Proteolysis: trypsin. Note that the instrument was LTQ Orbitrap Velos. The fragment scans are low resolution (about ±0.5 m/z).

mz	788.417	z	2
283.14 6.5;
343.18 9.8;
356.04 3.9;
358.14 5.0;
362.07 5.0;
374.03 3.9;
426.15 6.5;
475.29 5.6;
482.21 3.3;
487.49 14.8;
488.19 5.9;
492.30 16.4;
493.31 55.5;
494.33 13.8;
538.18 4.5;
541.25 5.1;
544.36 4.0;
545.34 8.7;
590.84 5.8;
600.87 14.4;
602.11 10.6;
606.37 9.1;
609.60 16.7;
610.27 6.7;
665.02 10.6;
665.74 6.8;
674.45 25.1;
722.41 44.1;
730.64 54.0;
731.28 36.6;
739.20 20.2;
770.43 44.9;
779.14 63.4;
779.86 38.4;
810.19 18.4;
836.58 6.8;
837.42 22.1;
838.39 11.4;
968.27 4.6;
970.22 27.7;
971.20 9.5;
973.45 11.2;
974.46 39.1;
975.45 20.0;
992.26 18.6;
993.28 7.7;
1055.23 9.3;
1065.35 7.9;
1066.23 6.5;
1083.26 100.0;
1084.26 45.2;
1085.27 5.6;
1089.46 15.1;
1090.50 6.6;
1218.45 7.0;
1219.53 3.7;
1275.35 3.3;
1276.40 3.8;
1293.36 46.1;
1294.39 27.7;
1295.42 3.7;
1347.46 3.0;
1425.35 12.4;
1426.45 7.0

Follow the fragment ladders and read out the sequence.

Since the precursor at m/z 788.417 has charge 2+, its neutral mass is 1574.819 Da.

Stepping through the y ions from the C-terminus, beginning from water plus a proton (19.018):
y2 283.14: +264.12 = perhaps T + Y (order unknown)
y4 493.31: +210.17 = perhaps L/I + P (order unknown)
y5 606.37: +113.06 = L/I
y7 837.42: +231.05 = perhaps A + C(+57.02) (order unknown)
y8 974.46: +137.04 = H
y9 1089.46: +115.00 = D
y10 1218.45: +128.99 = E
y11 1347.46: +129.01 = E
Spacing between the final y ion and MH+: 228.37 = perhaps D + L/I, or E + V, or M + P, or N + N (order unknown)

b series | from N-terminus | start H+ (1.007):
b 358.14: +357.13 = a gap that this step does not resolve
b 602.11: +243.97 = perhaps D + E, or F + P, or L/I + M, or M(+15.99) + P (order unknown)
b 739.20: +137.09 = H
b 810.19: +70.99 = A
b 970.22: +160.03 = C(+57.02)
b 1083.26: +113.04 = L/I
b 1293.36: +210.10 = perhaps L/I + P (order unknown)
MH+ - H2O - last b ion: 264.46 = perhaps T + Y (order unknown)

So far the sequence reads [gap 228.37]EEDHAC[Carbamidomethyl]L[gap 210.10][gap 264.12], with masses in place of the unread parts. Leu and Ile weigh the same, so both are written L.

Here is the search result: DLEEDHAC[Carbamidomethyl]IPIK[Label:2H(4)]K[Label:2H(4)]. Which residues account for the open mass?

DL accounts for the 228.37 gap (calc. 228.111).
PI accounts for the 210.10 gap (calc. 210.137).
K[Label:2H(4)]K[Label:2H(4)] accounts for the 264.12 gap (calc. 264.240).
The peptide's calculated mass is 1574.821 Da.

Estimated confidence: confident
Identified fragments: 283.14 is y2; 358.14 is b3; 475.29 is y4-H2O; 493.31 is y4; 494.33 is y4 isotope; 545.34 is y9++; 600.87 is y10-H2O++; 602.11 is b5; 606.37 is y5; 609.60 is y10++; 674.45 is y11++; 730.64 is y12++; 739.20 is b6; 779.14 is precursor-H2O++; 810.19 is b7; 837.42 is y7; 838.39 is y7 isotope; 970.22 is b8; 971.20 is b8 isotope; 974.46 is y8; 975.45 is y8 isotope; 1065.35 is b9-H2O; 1066.23 is b9-H2O isotope; 1083.26 is b9; 1084.26 is b9 isotope; 1089.46 is y9; 1090.50 is y9 isotope; 1218.45 is y10; 1219.53 is y10 isotope; 1275.35 is b11-H2O; 1276.40 is b11-NH3; 1293.36 is b11; 1294.39 is b11 isotope; 1347.46 is y11